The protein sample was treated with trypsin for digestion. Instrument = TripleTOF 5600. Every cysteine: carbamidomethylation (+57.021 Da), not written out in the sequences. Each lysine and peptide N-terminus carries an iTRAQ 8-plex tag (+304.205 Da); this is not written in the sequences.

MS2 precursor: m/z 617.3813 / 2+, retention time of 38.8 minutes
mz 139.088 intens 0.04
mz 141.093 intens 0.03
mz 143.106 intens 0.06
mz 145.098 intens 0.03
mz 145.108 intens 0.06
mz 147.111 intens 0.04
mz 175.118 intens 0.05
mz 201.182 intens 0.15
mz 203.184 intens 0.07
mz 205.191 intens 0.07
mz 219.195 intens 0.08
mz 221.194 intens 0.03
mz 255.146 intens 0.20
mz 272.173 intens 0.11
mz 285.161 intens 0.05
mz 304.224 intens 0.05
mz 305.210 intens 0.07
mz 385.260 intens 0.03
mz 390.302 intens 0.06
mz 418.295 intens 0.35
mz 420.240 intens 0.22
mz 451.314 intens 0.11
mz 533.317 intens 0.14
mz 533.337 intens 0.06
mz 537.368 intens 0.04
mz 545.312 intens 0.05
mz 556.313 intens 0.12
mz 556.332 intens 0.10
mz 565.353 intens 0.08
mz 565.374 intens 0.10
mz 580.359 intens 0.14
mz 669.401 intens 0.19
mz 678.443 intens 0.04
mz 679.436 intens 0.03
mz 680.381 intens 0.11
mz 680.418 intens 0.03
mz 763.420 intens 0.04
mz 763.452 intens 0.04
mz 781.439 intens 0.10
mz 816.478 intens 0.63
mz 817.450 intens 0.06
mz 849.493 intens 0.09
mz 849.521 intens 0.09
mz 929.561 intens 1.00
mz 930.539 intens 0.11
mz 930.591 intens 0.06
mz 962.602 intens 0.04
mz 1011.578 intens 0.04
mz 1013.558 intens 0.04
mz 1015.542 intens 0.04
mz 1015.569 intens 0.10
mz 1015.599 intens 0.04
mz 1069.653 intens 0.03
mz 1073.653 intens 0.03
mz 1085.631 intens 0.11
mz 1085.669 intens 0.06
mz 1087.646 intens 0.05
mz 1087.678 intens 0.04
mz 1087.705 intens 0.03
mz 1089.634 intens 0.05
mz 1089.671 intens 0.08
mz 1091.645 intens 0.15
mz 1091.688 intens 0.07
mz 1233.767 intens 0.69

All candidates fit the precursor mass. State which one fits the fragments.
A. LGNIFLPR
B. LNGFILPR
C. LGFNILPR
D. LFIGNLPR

The peptide is LFIGNLPR (D).

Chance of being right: 0.99
Peak identities: {"1233.77": "p", "816.48": "y7", "418.30": "b1", "255.15": "y2-NH3", "669.40": "y6", "556.31": "y5", "272.17": "y2", "565.37": "b2", "849.52": "b5", "390.30": "a1", "175.12": "y1", "678.44": "b3", "537.37": "a2", "962.60": "b6", "385.26": "y3"}